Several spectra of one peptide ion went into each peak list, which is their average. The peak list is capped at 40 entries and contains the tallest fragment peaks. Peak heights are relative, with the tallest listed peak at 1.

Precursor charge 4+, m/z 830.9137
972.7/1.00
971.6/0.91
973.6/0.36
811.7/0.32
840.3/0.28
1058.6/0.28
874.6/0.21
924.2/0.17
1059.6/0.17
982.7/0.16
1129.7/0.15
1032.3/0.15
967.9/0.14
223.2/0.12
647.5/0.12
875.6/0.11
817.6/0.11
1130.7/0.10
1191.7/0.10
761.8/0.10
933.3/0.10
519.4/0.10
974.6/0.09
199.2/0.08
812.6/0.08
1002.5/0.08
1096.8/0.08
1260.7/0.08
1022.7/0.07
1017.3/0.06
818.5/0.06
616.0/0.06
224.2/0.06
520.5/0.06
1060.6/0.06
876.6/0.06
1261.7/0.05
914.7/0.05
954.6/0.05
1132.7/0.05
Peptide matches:
- HIESLNSIDNFHDVGPSVVMASPGGLQSGLSR (prob. 90%)
Mods: none
Monoisotopic mass: 3319.6255 Da
Intensity explained: 69%
Fragment assignments: 223.2 [a(2)]; 519.4 [y(5)]; 647.5 [y(6)]; 761.8 [b(13)++]; 811.7 [b(14)++]; 817.6 [y(8)]; 818.5 [y(8) isotope]; 840.3 [b(15)++]; 874.6 [y(9)]; 875.6 [y(9) isotope]; 914.7 [y(27)+++]; 954.6 [y(10)-NH3]; 971.6 [y(10)]; 972.7 [b(18)-H2O++]; 1017.3 [y(21)-H2O++]; 1058.6 [y(11)]; 1059.6 [y(11) isotope]; 1096.8 [b(20)++]; 1129.7 [y(12)]; 1130.7 [y(12) isotope]; 1260.7 [y(13)]

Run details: Taxonomy: Zea mays. The experiment used HCD for fragmentation. Fragments were measured at unit resolution, so match them within 0.5 m/z.